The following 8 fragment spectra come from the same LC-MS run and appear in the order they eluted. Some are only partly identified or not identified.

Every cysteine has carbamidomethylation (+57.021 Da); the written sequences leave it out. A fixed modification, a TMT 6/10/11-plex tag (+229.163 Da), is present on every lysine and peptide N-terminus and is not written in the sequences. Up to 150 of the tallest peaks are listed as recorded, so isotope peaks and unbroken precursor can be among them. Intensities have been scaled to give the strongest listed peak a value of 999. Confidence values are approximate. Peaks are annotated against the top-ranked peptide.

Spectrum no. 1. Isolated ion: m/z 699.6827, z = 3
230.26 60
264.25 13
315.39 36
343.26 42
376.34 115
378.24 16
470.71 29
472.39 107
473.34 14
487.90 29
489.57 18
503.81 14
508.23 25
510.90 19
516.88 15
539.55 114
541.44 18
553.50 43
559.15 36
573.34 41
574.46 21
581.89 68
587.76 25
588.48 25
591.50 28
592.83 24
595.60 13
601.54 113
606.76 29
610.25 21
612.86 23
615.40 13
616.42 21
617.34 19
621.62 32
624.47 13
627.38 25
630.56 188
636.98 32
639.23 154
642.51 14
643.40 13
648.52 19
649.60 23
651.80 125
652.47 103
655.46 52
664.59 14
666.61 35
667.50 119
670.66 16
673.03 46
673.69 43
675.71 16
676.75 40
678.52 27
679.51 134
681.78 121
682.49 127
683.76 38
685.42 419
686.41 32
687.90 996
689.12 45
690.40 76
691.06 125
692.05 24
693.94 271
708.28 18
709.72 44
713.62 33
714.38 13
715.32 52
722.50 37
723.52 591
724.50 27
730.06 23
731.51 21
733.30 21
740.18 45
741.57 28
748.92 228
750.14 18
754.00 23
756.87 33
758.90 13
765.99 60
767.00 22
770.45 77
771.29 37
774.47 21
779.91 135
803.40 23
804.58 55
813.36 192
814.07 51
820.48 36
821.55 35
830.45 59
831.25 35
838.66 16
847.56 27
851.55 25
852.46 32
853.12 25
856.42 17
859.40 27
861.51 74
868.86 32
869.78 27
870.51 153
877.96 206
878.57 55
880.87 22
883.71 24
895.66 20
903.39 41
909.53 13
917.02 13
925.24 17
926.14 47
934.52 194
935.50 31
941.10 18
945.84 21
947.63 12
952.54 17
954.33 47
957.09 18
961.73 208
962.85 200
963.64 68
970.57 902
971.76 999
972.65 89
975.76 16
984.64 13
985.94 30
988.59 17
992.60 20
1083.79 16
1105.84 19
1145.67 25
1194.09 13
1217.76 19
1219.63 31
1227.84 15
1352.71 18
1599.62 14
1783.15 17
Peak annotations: 376.34 y1 +K, 539.55 y2 +Y, 652.47 y3 +L, 723.52 y4 +A, 748.92 y10^2, 813.36 y11^2 +E, 877.96 y12^2 +E, 343.26 b1 +L, 472.39 b2 +E, 715.32 b4 +EN, 878.57 b5 +Y, 992.60 b6 +N, 687.90 b9^2 +MND[Cation:Na], 779.91 b11^2 +AL, 315.39 a1, 573.34 a3, 601.54 b3 or y8-18^2, 693.94 prec-18^3, 473.34 b2 M+1, 724.50 y4 M+1
Rank 1: LEENYNMNDALYK with a sodium ion in place of a proton (+21.982 Da); the site is not settled, probability 90%

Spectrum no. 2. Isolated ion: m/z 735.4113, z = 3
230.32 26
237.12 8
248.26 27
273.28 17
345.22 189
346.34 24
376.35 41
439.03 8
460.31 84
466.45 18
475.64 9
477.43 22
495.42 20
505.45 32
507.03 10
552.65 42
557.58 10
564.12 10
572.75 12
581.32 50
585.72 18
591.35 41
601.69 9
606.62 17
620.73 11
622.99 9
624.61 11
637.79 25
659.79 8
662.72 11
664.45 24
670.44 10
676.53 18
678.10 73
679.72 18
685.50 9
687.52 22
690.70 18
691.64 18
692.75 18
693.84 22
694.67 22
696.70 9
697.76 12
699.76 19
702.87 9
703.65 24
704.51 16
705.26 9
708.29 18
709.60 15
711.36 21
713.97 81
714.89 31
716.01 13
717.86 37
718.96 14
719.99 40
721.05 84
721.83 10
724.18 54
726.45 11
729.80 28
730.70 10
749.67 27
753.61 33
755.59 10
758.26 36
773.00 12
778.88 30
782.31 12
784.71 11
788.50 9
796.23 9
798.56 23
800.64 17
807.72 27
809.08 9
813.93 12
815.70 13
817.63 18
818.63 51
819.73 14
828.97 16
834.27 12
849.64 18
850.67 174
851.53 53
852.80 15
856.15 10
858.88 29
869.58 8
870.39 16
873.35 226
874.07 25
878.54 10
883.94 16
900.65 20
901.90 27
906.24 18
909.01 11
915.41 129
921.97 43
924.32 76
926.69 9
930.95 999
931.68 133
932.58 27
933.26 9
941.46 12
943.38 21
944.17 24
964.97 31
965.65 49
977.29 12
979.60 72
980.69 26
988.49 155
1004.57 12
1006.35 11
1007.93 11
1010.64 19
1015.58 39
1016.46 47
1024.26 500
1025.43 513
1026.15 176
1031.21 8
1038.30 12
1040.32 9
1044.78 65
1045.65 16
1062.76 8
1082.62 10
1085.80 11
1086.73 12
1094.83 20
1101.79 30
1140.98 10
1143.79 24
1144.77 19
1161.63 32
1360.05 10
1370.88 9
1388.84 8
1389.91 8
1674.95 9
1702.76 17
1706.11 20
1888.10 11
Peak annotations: 376.35 y1 +K, 505.45 y2 +E, 753.61 y4 +FT, 850.67 y5 +P, 552.65 y7^2 +PR, 581.32 y8^2 +G, 637.79 y9^2 +L, 758.26 y11^2 +QL, 807.72 y12^2 +V, 873.35 y13^2 +M, 930.95 y14^2 +D, 345.22 b1 +N[Deamidated], 460.31 b2 +D, 591.35 b3 +M, 818.63 b5 +VQ, 931.68 b6 +L, 1044.78 b7 +L, 1101.79 b8 +G, 678.10 b10^2 +PR, 915.41 b14^2, 1143.79 y8-17, 729.80 prec-18^3, 819.73 b5 M+1, 851.53 y5 M+1, 932.58 b6 M+1, 1045.65 b7 M+1, 1144.77 y8-17 M+1
Rank 1: N[Deamidated]DMVQLLGPRPFTEK, probability 99%
Modifications: deamidation on N1
Precursor error: +2.0 ppm

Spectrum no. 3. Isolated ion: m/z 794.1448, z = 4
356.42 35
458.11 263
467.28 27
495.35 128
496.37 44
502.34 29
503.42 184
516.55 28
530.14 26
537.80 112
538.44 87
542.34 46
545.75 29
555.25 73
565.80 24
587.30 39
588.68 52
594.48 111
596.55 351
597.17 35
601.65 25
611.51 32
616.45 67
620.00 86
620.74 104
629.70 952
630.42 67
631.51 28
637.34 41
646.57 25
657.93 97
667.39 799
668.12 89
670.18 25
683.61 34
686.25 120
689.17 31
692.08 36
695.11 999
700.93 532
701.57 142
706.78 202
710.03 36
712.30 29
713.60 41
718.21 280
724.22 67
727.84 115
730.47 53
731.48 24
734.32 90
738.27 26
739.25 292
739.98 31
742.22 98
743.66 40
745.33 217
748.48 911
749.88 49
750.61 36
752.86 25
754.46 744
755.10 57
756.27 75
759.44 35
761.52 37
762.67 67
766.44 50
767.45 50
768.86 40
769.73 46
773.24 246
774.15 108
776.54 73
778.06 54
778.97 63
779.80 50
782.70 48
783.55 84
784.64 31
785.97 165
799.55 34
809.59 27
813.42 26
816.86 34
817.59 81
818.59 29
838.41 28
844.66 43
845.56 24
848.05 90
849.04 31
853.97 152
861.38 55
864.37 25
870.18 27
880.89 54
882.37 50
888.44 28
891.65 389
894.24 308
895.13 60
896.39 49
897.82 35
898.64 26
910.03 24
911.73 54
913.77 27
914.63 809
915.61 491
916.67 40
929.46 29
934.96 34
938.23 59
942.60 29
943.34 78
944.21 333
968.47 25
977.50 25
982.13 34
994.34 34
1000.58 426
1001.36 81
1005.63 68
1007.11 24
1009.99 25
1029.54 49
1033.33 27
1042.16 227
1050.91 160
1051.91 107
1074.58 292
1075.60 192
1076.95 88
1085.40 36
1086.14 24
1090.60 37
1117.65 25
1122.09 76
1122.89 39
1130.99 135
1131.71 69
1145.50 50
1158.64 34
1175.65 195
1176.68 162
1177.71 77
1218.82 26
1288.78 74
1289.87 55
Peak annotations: 503.42 y5, 616.45 y6 +L, 730.47 y7 +N, 817.59 y8 +S, 914.63 y9 +P, 458.11 y9^2, 1074.58 y10 +C, 537.80 y10^2, 1175.65 y11 +T, 701.57 y19^3, 495.35 b3 +AGH, 594.48 b8^2, 894.24 b13^2, 596.55 b13^3, 629.70 b14^3 +V, 667.39 b15^3 +L, 1050.91 b16^2 +T, 700.93 b16^3, 1130.99 b17^2 +C, 754.46 b17^3, 496.37 b3 M+1, 731.48 y7 M+1, 818.59 y8 M+1, 915.61 y9 M+1, 1075.60 y10 M+1, 1176.68 y11 M+1
Rank 1: AGHPFM[Oxidation]WN[Deamidated]EHLGYVLTCPSNLGTGLR, probability 80%; else something unlisted, probability 20%

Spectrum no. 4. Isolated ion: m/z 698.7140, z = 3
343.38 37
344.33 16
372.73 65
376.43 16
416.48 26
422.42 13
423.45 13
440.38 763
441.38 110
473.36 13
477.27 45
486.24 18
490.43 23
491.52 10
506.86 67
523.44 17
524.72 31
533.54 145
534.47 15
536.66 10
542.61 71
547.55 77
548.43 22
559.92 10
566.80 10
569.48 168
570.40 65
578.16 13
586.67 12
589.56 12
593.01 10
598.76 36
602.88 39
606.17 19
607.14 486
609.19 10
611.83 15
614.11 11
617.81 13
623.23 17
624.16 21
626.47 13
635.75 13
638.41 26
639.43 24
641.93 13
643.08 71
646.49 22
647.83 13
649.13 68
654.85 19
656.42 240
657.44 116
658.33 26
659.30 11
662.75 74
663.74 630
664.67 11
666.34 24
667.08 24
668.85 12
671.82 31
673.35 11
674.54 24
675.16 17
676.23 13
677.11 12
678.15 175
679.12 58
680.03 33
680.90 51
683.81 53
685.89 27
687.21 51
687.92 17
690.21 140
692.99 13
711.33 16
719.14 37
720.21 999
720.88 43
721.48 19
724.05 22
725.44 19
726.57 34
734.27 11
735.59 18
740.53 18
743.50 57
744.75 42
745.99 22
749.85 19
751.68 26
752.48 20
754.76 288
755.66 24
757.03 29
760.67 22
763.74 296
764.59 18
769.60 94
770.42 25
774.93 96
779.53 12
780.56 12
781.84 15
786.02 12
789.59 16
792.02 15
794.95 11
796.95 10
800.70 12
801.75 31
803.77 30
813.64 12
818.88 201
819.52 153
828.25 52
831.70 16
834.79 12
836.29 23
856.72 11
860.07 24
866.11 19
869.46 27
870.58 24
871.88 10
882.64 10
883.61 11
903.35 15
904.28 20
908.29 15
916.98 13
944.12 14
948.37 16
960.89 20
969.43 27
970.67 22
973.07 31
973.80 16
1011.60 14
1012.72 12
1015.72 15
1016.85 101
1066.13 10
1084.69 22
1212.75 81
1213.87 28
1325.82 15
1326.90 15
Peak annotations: 569.48 y5, 656.42 y6 +S, 769.60 y7 +L, 678.15 y12^2, 869.46 b6, 1212.75 b9 +TLE, 607.14 b9^2, 663.74 b10^2 +L, 720.21 b11^2 +L, 763.74 b12^2 +S, 638.41 y6-18, 533.54 b8-18^2, 754.76 b12-18^2, 440.38 y4 or b2, 570.40 y5 M+1, 657.44 y6 M+1, 770.42 y7 M+1, 1213.87 b9 M+1
Rank 1: LPNAN[Deamidated]ETLELLSEPPAR, probability 40%; else LPN[Deamidated]ANETLELLSEPPAR, probability 40%; else something unlisted, probability 20%

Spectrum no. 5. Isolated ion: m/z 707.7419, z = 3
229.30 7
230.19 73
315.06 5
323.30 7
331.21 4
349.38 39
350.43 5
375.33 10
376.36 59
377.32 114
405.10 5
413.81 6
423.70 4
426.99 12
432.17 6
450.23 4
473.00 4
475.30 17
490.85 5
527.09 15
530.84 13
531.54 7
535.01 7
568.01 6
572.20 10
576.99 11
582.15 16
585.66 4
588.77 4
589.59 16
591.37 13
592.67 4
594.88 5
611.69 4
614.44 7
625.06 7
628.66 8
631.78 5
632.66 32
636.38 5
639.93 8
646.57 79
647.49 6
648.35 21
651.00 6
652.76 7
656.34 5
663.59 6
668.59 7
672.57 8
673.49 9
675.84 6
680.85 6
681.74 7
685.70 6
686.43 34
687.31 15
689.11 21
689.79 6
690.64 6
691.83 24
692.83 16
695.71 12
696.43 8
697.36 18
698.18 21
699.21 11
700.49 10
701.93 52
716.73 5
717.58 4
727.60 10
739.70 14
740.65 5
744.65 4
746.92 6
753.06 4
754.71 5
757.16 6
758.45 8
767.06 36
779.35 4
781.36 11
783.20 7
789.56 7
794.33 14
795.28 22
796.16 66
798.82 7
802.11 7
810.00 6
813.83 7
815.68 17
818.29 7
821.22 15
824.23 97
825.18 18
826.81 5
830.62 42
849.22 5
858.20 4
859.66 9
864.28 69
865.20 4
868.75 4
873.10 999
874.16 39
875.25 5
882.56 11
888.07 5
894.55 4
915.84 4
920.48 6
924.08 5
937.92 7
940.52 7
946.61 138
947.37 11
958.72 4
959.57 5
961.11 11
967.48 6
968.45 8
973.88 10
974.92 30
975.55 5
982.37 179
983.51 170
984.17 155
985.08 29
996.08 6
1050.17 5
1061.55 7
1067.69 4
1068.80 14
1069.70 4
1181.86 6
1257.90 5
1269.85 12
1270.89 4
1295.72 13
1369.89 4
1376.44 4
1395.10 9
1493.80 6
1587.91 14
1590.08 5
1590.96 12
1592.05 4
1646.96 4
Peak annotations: none
Rank 1: unidentified

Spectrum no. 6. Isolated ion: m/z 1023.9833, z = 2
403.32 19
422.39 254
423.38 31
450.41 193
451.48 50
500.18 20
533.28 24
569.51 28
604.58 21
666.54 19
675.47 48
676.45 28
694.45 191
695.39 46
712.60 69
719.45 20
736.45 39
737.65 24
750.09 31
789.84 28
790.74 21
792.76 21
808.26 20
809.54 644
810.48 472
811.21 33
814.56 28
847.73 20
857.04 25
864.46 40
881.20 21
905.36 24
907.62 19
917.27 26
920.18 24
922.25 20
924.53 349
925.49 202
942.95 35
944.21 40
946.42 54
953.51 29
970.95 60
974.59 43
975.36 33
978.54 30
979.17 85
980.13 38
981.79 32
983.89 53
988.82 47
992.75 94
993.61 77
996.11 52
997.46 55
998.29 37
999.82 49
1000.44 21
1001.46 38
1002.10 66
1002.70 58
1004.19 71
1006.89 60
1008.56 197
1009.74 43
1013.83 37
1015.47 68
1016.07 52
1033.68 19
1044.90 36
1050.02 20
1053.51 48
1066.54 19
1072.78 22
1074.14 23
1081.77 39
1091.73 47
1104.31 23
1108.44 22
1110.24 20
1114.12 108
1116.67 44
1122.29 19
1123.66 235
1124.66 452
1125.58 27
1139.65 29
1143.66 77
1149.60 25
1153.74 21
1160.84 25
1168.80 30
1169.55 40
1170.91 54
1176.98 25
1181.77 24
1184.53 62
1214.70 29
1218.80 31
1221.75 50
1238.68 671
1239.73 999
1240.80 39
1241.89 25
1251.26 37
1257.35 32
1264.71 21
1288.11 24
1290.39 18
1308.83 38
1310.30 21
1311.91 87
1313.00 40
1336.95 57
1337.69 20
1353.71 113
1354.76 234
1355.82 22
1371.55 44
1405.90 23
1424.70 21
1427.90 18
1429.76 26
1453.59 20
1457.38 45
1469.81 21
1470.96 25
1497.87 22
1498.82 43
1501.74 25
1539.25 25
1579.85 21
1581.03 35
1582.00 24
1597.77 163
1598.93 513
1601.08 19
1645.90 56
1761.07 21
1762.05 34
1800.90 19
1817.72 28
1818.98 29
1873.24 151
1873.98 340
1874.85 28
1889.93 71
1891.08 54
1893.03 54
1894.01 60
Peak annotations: 403.32 y3 +IDR, 736.45 y5 +WF, 864.46 y6 +Q, 1123.66 y8 +VC, 1238.68 y9 +D, 1353.71 y10 +N[Deamidated], 1597.77 y12 +PF, 450.41 b2 +GY, 694.45 b4 +PF, 809.54 b5 +N[Deamidated], 924.53 b6 +D, 1497.87 b10, 719.45 y5-17, 1579.85 y12-18, 422.39 a2, 1469.81 a10, 451.48 b2 M+1, 695.39 b4 M+1, 737.65 y5 M+1, 925.49 b6 M+1
Rank 1: GYPFN[Deamidated]DVCQWFIDR, probability 99%
Modifications: deamidation on N5
Precursor error: +0.6 ppm

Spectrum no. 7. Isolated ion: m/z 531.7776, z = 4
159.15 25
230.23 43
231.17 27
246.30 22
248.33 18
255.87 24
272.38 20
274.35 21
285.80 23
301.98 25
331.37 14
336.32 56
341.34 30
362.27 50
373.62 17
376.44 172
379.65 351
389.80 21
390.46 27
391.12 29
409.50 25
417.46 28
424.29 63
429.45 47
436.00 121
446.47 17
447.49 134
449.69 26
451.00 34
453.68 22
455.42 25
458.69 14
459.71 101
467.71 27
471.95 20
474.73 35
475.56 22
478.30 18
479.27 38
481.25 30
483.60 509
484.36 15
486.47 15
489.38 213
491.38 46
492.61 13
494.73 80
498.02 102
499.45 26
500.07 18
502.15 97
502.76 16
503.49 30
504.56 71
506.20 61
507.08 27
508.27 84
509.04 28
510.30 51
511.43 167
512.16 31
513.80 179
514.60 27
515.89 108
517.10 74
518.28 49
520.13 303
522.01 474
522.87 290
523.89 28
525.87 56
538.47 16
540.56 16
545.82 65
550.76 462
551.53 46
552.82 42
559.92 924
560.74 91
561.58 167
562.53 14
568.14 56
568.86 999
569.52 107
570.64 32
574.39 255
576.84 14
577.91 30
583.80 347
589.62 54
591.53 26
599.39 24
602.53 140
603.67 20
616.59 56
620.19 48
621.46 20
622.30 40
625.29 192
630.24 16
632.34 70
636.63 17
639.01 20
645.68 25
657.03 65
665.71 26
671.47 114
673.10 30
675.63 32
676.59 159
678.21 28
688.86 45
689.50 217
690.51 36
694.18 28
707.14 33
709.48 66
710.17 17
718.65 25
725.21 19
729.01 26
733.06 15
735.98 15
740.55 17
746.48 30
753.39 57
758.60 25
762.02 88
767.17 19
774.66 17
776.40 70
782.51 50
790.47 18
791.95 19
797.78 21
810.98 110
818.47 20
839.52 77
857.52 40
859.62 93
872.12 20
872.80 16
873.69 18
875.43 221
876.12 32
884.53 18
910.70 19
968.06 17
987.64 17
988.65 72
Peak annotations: 376.44 y1 +K, 447.49 y2 +A, 504.56 y3 +G, 561.58 y4 +G, 676.59 y5 +D, 520.13 y8^2 +PLD[Cation:Ca], 568.86 y9^2 +P, 625.29 y10^2 +L, 762.02 y12^2 +SW, 489.38 b2 +CV, 602.53 b3 +L, 689.50 b4 +S, 988.65 b6 +WL, 810.98 b12^2, 511.43 y8-18^2, 559.92 y9-18^2, 671.47 b4-18, 159.15 imm(W), 562.53 y4 M+1, 603.67 b3 M+1, 690.51 b4 M+1
Rank 1: CVLSWLPPLDDGGAK, carrying a calcium ion in place of two protons (+37.947 Da) at an undetermined site, probability 90%

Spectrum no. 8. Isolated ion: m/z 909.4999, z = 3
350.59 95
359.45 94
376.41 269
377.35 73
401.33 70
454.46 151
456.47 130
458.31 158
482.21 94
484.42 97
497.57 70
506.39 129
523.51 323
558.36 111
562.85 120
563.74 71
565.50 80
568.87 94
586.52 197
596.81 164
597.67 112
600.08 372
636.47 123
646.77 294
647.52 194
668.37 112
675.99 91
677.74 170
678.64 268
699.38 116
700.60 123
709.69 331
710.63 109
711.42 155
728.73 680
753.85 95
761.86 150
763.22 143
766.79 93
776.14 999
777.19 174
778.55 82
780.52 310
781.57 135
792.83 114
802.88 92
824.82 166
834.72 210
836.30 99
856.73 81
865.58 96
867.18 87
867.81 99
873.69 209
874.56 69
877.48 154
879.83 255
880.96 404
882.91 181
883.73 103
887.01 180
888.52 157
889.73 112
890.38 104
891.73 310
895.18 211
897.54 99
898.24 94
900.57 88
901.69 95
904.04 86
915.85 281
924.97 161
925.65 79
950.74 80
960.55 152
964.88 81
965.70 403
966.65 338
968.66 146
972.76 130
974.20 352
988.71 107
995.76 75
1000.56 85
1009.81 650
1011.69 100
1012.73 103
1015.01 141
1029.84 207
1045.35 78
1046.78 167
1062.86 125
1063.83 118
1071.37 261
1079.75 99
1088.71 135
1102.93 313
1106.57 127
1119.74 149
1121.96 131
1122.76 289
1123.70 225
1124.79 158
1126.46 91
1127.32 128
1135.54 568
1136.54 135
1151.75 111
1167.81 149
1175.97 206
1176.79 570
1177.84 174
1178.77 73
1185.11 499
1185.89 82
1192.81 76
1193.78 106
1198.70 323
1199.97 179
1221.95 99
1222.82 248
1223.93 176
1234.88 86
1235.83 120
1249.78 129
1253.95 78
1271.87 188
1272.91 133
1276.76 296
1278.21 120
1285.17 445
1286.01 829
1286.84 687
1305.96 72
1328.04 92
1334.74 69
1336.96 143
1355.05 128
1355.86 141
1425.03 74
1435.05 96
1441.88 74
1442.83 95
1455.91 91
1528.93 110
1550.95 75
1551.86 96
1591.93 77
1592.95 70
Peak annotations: none
Rank 1: none found

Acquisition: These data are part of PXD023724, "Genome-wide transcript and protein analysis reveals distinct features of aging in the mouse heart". The specimen is from Mus musculus. Cross-sectional aging study of hearts from genetically diverse Diversity Outbred mice at 6, 12 and 18 months of age, combining transcriptome and TMT proteome data to find age-related changes and genetic loci modulating them. Ten mice of mixed age and sex were labelled per TMT 10-plex batch, and each batch was fractionated. Whole hearts lysed in SDS buffer, reduced/alkylated, methanol/chloroform precipitated, Lys-C/trypsin digested, TMT 10-plex labelled, basic reversed-phase fractionated into 24 fractions, LC-MS/MS on Orbitrap Fusion. Conditions of this sample: strain: Diversity Outbred; material: heart; mixed in run: 10 mice of ages 6, 12 and 18 months, both sexes. Proteins were proteolysed with trypsin. The mass spectrometer used was Orbitrap Fusion, with CID as the fragmentation method. Low-resolution MS/MS; allow 0.5 m/z on fragment masses.